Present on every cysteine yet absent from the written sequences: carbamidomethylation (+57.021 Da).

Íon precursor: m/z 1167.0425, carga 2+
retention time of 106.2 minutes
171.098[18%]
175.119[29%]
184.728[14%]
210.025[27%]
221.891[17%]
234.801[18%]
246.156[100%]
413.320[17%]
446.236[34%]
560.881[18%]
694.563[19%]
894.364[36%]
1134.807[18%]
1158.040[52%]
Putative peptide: AYDDASRDIYRVGFEEAEAR (60%)
Observed mass: 2332.070 Da
Assignments:
y1 175.119
y2 246.156
y4 446.236
b8 894.364
p-H2O²⁺ 1158.040

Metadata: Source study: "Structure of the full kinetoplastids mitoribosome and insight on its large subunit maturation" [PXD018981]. Organisms in this study: Leishmania tarentolae and Trypanosoma cruzi cruzi. The proteins had been digested by trypsin. The instrument in this experiment was Q Exactive.